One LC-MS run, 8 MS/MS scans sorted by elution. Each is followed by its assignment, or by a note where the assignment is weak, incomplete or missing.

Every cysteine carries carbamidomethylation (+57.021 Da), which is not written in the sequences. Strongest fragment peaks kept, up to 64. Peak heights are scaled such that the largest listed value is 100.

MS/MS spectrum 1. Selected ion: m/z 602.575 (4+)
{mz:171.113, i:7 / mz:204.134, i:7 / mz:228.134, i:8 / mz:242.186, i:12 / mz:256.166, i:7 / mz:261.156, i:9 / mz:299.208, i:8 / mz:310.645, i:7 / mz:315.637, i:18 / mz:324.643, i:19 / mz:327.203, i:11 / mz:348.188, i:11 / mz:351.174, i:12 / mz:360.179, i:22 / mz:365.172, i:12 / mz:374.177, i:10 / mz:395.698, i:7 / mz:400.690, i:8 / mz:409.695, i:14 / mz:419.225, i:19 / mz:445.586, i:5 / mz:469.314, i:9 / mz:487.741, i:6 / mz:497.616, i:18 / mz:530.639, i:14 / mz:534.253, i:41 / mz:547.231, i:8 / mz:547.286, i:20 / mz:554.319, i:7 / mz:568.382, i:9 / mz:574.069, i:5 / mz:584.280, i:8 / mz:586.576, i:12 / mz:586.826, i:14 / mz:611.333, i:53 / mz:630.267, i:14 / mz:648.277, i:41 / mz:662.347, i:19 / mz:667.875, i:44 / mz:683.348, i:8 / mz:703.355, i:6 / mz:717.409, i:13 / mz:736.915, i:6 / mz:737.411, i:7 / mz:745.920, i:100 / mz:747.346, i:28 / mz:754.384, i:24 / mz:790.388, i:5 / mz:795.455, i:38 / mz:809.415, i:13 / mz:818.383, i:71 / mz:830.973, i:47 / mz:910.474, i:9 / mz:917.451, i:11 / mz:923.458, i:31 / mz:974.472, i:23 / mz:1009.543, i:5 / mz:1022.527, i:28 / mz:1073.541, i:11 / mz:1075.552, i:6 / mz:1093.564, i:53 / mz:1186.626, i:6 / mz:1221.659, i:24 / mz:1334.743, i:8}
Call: DM[Oxidation]RQTVAVGVIKAVNFKDASGGK, near certain, 99%
Formula: C103H175N31O33S | Bonds covered: 18 of 22 | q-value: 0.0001 | Measured neutral mass: 2406.271 Da
Annotated peaks: 171.11 -> internal VA, 204.13 -> y2, 228.13 -> internal AVG, 242.19 -> internal IK, 256.17 -> internal VGV, 261.16 -> y3, 299.21 -> internal KAV, 315.64 -> b5-H2O²⁺, 324.64 -> b5²⁺, 327.20 -> internal VAVG, 348.19 -> y4, 365.17 -> b6-H2O²⁺, 374.18 -> b6²⁺, 400.69 -> b7-H2O²⁺, 409.70 -> b7²⁺, 419.23 -> y5, 445.59 -> y13³⁺, 487.74 -> b9²⁺, 497.62 -> y15³⁺, 530.64 -> y16³⁺, 534.25 -> y6, 547.23 -> b4, 547.29 -> y11²⁺, 554.32 -> y17³⁺, 584.28 -> b5-CH4SO, 586.58 -> precursor-CH4SO⁴⁺, 586.83 -> precursor-CH4SO⁴⁺ 13C, 611.33 -> y12²⁺, 630.27 -> b5-H2O, 648.28 -> b5, 662.35 -> y7, 667.88 -> y13²⁺, 683.35 -> b6-CH4SO, 717.41 -> y14²⁺, 736.92 -> y15-H2O²⁺, 737.41 -> y15-NH3²⁺, 745.92 -> y15²⁺, 747.35 -> b6, 754.38 -> b7-CH4SO, 790.39 -> a7, 795.46 -> y16²⁺, 809.42 -> y8, 818.38 -> b7, 830.97 -> y17²⁺, 910.47 -> b9-CH4SO, 917.45 -> b8, 923.46 -> y9, 974.47 -> b9, 1009.54 -> b10-CH4SO, 1022.53 -> y10, 1073.54 -> b10, 1075.55 -> y11-H2O, 1093.56 -> y11, 1186.63 -> b11, 1221.66 -> y12, 1334.74 -> y13

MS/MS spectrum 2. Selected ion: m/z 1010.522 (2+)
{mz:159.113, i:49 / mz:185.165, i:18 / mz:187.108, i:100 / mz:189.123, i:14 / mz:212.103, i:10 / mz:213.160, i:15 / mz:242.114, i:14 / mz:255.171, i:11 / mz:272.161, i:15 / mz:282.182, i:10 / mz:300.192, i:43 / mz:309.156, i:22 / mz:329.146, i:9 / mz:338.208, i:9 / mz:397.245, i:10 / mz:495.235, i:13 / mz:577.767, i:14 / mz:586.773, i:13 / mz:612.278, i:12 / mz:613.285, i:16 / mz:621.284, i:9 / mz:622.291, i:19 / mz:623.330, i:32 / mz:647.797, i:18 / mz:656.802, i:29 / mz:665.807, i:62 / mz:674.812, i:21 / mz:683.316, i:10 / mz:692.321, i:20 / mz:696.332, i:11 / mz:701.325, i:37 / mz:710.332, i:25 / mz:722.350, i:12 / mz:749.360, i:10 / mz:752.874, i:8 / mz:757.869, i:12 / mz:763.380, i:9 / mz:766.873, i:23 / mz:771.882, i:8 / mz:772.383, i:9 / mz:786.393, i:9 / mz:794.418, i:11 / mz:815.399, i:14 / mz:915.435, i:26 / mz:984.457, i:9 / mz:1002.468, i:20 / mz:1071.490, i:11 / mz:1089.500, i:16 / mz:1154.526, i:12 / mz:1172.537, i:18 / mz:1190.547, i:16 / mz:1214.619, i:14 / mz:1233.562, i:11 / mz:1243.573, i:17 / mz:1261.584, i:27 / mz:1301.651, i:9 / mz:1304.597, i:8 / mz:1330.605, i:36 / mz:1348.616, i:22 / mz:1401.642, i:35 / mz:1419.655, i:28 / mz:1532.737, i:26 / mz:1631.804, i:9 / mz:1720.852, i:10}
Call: SVLPPNWKYESSTASALVA, very likely, 90%
Formula: C92H142N22O29 | Bonds covered: 7 of 18 | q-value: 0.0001 | Measured neutral mass: 2019.029 Da
Annotated peaks: 159.11 -> a2, 187.11 -> b2, 189.12 -> y2, 272.16 -> internal SAL, 282.18 -> b3-H2O, 300.19 -> b3, 309.16 -> internal PPN, 397.25 -> b4, 495.24 -> internal PPNW, 623.33 -> internal PPNWK, 771.88 -> b14-H2O²⁺, 772.38 -> b14-H2O²⁺ 13C, 786.39 -> internal PPNWKY, 794.42 -> b7, 815.40 -> b15-H2O²⁺, 1214.62 -> b10, 1301.65 -> b11, 1720.85 -> y16

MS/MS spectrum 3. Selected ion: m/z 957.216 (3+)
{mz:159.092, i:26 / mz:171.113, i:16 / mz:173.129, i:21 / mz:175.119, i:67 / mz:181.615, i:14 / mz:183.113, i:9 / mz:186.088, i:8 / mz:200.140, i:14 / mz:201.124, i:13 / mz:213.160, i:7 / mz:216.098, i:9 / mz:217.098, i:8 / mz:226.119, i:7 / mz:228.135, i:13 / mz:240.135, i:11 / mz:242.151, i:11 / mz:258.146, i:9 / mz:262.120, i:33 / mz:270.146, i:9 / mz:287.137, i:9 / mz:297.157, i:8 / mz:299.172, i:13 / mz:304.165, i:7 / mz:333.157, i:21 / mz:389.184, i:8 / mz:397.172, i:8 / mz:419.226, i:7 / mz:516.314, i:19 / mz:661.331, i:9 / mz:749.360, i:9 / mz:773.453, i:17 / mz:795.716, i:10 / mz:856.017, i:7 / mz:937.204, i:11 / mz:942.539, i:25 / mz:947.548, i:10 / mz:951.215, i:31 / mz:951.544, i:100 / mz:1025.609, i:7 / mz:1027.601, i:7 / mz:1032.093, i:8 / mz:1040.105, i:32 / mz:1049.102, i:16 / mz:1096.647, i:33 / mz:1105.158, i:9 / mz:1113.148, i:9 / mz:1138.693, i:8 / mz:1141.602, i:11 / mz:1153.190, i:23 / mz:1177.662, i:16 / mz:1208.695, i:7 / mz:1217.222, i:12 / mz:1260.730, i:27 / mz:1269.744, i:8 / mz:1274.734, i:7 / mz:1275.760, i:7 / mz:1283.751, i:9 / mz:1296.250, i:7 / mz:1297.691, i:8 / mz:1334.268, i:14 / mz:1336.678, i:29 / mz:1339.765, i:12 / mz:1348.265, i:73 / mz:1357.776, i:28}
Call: FNASQLITQRQQVSLLIRKELVER, very likely, 90%
Formula: C126H217N39O37 | Bonds covered: 9 of 23 | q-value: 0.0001 | Measured neutral mass: 2868.626 Da
Annotated peaks: 173.13 -> internal SL-CO, 175.12 -> y1, 183.11 -> internal SL-H2O, 186.09 -> internal NA, 200.14 -> internal QV-CO, 201.12 -> internal SL, 213.16 -> internal LV, 216.10 -> internal SQ, 228.14 -> internal QV, 240.14 -> internal KE-H2O, 242.15 -> internal QL, 258.15 -> internal KE, 262.12 -> b2, 287.14 -> y2-NH3, 304.17 -> y2, 333.16 -> b3, 516.31 -> y4, 661.33 -> b6, 773.45 -> y6, 856.02 -> y14²⁺, 951.22 -> precursor-H2O³⁺, 951.54 -> precursor-NH3³⁺, 1025.61 -> y8-NH3, 1040.11 -> b18-H2O²⁺, 1049.10 -> b18²⁺, 1096.65 -> y18-NH3²⁺, 1105.16 -> y18²⁺, 1113.15 -> b19²⁺, 1138.69 -> y9-NH3, 1141.60 -> b10-H2O, 1153.19 -> y19-NH3²⁺, 1177.66 -> b20²⁺, 1217.22 -> y20-NH3²⁺, 1260.73 -> y21-NH3²⁺, 1274.73 -> b22-H2O²⁺, 1283.75 -> b22²⁺, 1296.25 -> y22-NH3²⁺, 1339.77 -> b23-NH3²⁺, 1348.27 -> b23²⁺

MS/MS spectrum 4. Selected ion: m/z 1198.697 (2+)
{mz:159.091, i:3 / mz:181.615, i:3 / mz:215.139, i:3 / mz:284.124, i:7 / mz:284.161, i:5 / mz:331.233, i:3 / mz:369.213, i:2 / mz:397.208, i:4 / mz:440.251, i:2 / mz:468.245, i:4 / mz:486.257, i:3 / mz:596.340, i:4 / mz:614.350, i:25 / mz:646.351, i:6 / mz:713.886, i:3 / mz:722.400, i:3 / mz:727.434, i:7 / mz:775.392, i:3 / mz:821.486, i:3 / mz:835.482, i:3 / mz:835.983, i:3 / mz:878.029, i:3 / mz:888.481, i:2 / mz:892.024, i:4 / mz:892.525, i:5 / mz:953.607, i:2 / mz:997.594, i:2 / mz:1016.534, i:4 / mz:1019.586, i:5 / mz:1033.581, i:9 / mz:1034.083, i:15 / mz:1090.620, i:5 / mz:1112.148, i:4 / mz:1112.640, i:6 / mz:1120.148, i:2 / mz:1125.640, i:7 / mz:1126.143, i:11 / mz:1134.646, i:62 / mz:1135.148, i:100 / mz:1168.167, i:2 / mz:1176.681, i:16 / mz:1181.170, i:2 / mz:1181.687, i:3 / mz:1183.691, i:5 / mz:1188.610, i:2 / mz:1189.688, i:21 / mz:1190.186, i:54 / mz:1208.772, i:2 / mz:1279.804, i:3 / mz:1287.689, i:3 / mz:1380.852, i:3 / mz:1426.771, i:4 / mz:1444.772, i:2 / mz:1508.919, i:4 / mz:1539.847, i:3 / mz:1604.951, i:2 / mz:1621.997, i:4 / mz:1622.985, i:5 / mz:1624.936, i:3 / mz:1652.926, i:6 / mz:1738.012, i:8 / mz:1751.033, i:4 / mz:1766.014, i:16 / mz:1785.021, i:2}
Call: STITSREIQTAVRLLLPGELAK, near certain, 99%
Formula: C105H186N30O33 | Bonds covered: 13 of 21 | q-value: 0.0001 | Measured neutral mass: 2395.379 Da
Annotated peaks: 215.14 -> internal TI, 284.12 -> internal PGE, 284.16 -> b3-H2O, 331.23 -> y3, 397.21 -> internal LPGE, 468.25 -> internal PGELA, 596.34 -> y6-H2O, 614.35 -> y6, 646.35 -> b6, 713.89 -> b13-NH3²⁺, 722.40 -> b13²⁺, 727.43 -> y7, 775.39 -> b7, 835.48 -> b15²⁺, 835.98 -> b15²⁺ 13C, 888.48 -> b8, 892.02 -> b16²⁺, 892.53 -> b16²⁺ 13C, 953.61 -> y9, 997.59 -> y18²⁺, 1016.53 -> b9, 1033.58 -> b19²⁺, 1034.08 -> b19²⁺ 13C, 1125.64 -> b21²⁺, 1126.14 -> b21²⁺ 13C, 1188.61 -> b11, 1189.69 -> precursor-H2O²⁺, 1190.19 -> precursor-NH3²⁺, 1208.77 -> y11, 1279.80 -> y12, 1287.69 -> b12, 1380.85 -> y13, 1426.77 -> b13-NH3, 1508.92 -> y14, 1539.85 -> b14-NH3, 1622.00 -> y15, 1652.93 -> b15-NH3, 1751.03 -> y16, 1766.01 -> b16-NH3

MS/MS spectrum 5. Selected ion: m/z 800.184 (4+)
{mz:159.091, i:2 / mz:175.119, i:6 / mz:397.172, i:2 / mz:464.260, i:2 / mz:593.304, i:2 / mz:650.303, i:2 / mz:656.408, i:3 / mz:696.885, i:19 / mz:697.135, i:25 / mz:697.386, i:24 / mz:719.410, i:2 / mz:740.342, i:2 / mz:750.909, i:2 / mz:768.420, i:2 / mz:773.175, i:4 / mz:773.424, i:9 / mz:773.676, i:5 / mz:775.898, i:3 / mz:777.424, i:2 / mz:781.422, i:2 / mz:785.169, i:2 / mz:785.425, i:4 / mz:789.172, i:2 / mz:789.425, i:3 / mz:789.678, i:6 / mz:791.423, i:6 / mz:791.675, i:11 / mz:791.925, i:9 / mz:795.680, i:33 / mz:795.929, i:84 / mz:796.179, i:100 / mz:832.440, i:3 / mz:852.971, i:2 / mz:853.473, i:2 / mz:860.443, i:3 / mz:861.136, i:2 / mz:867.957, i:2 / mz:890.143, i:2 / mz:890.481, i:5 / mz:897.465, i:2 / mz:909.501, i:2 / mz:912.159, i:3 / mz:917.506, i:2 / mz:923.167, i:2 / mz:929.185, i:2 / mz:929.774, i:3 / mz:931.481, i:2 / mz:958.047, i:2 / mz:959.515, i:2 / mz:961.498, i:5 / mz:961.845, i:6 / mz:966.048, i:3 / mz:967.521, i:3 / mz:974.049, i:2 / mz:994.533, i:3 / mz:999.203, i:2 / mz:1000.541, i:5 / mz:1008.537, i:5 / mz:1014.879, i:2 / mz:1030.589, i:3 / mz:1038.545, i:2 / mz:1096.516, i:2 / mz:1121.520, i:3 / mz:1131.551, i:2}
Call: QAVDVSPLRRVNQAIWLLCTGAREAAFR, toss-up, 45%; or QAVDVSPLRRVNQAIWLICTGAREAAFR, toss-up, 45%
Measured neutral mass: 3196.707 Da
Annotated peaks, taking the likeliest candidate: 159.09 -> imm(W), 175.12 -> y1, 397.17 -> b4-NH3, 464.26 -> y4, 593.30 -> y5, 775.90 -> y13²⁺, 795.68 -> precursor-H2O⁴⁺, 795.93 -> precursor-NH3⁴⁺, 796.18 -> precursor-NH3⁴⁺ 13C, 832.44 -> y14²⁺, 860.44 -> y8-NH3, 867.96 -> y15²⁺, 912.16 -> b24³⁺, 917.51 -> b16²⁺, 959.52 -> b26³⁺, 974.05 -> b17²⁺, 1008.54 -> b27³⁺, 1030.59 -> b18²⁺, 1038.55 -> y18²⁺, 1121.52 -> y10-NH3

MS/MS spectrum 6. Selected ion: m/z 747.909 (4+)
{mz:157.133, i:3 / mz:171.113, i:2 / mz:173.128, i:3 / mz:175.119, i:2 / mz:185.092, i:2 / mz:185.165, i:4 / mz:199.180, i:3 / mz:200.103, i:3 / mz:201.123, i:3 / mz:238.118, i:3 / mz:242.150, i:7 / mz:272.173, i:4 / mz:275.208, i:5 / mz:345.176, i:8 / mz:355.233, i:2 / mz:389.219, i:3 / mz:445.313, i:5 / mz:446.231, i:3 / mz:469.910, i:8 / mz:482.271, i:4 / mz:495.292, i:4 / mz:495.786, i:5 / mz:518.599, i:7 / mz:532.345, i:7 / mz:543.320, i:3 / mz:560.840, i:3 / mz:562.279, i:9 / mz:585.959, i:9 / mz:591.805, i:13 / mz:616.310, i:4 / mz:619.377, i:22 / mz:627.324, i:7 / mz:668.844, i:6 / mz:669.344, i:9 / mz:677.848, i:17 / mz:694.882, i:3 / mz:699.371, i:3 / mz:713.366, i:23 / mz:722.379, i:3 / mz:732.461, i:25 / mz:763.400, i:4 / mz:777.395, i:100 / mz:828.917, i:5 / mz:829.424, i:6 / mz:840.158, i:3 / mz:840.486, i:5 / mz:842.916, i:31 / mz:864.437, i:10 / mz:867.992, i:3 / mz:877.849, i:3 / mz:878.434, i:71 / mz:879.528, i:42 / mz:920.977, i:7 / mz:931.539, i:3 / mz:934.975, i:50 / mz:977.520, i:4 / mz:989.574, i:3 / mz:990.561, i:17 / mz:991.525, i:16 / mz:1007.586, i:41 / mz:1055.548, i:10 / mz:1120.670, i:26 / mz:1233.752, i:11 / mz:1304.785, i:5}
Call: LRPDRVAMQDATAQMALLQFISSGLKK, near certain, 99%
Formula: C130H222N38O38S2 | Bonds covered: 16 of 26 | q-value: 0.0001 | Measured neutral mass: 2987.607 Da
Annotated peaks: 171.11 -> internal VA, 173.13 -> internal IS-CO, 175.12 -> b3-H2O²⁺, 200.10 -> internal AQ, 201.12 -> internal IS, 242.15 -> internal LQ, 275.21 -> y2, 345.18 -> internal ISSG, 355.23 -> internal LLQ, 389.22 -> internal LQF, 445.31 -> y4, 482.27 -> b4, 495.29 -> y9-H2O²⁺, 495.79 -> y9-NH3²⁺, 518.60 -> b14³⁺, 532.35 -> y5, 560.84 -> y10²⁺, 562.28 -> b15³⁺, 585.96 -> b16³⁺, 591.81 -> b10²⁺, 619.38 -> y6, 627.32 -> b11²⁺, 668.84 -> b12-H2O²⁺, 669.34 -> b12-H2O²⁺ 13C, 677.85 -> b12²⁺, 713.37 -> b13²⁺, 732.46 -> y7, 777.40 -> b14²⁺, 842.92 -> b15²⁺, 878.43 -> b16²⁺, 879.53 -> y8, 934.98 -> b17²⁺, 989.57 -> y9-H2O, 990.56 -> y9-NH3, 991.53 -> b18²⁺, 1007.59 -> y9, 1055.55 -> b19²⁺, 1120.67 -> y10, 1233.75 -> y11, 1304.79 -> y12

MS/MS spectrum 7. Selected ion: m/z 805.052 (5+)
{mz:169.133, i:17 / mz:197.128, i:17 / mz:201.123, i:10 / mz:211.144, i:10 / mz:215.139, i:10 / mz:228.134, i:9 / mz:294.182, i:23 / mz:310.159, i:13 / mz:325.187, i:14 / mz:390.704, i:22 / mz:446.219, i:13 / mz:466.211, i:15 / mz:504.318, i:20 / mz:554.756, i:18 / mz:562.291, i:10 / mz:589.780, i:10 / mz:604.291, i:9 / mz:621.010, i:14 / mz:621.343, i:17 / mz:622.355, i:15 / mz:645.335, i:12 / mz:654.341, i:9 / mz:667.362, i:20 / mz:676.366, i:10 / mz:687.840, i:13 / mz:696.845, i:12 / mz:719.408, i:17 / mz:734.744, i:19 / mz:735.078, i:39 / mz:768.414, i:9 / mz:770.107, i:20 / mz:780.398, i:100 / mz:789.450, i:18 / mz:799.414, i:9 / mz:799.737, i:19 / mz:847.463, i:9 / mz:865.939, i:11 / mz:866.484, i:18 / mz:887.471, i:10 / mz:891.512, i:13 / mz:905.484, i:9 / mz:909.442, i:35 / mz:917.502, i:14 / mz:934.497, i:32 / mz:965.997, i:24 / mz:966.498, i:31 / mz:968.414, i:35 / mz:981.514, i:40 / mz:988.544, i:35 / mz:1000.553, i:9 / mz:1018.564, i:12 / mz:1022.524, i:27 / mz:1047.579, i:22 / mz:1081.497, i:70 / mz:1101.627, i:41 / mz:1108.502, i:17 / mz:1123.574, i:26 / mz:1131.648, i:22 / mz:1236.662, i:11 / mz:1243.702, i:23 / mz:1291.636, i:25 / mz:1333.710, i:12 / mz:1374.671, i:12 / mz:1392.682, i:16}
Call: AFIGHALGVDPQTVQIPVIGGHSGVTILPVLSQSQPLFK, very likely, 90%
Formula: C186H298N48O51 | Bonds covered: 10 of 38 | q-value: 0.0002 | Measured neutral mass: 4020.224 Da
Annotated peaks: 228.13 -> internal IGG, 294.18 -> y2, 504.32 -> y4, 622.36 -> y11²⁺, 645.34 -> b13-H2O²⁺, 654.34 -> b13²⁺, 719.41 -> y6, 847.46 -> y7, 866.48 -> b9, 934.50 -> y8, 981.51 -> b10, 1047.58 -> y9, 1243.70 -> y11

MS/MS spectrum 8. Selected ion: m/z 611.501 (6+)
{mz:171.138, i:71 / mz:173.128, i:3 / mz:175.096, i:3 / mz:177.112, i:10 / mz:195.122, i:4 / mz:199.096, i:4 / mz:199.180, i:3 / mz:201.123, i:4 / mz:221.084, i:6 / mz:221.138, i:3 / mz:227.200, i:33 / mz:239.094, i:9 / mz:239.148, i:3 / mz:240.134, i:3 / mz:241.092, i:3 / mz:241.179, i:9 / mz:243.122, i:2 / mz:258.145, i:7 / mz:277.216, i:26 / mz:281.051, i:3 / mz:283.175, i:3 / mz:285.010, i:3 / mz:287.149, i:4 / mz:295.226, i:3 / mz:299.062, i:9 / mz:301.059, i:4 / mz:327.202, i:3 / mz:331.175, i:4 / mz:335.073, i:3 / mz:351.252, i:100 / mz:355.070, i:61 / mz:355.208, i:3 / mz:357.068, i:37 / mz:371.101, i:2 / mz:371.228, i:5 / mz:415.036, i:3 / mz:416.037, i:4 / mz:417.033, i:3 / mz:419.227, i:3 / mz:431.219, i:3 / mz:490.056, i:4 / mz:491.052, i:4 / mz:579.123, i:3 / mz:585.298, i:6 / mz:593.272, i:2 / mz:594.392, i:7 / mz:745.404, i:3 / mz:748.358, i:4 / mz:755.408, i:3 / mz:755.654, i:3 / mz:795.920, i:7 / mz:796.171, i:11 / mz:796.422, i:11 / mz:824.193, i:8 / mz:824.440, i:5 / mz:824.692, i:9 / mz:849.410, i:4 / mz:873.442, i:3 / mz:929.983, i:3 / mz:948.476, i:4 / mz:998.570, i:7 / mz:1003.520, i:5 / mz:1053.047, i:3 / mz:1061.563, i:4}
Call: ISGLIYEETRGVLKVFLENVIRDAVTYTEHAK, very likely, 90%
Formula: C166H267N43O50 | Bonds covered: 12 of 31 | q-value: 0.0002 | Measured neutral mass: 3662.962 Da
Annotated peaks: 173.13 -> a2, 201.12 -> b2, 240.13 -> b3-H2O, 258.15 -> b3, 355.21 -> y3, 371.23 -> b4, 585.30 -> y5, 748.36 -> y6, 849.41 -> y7, 873.44 -> y15²⁺, 929.98 -> y16²⁺, 948.48 -> y8, 1003.52 -> y17²⁺, 1053.05 -> y18²⁺

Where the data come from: Sample origin: Drosophila melanogaster. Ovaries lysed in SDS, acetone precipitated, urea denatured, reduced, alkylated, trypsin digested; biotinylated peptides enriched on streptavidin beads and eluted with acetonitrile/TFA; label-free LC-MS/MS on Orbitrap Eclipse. Conditions of this sample: material: ovary; genotype: transgenic Zucchini-TurboID; treatment: bait: Zucchini-TurboID; extract: streptavidin-enriched biotinylated peptides. Digestion enzyme: trypsin. How were the spectra acquired? On Orbitrap Eclipse, using HCD.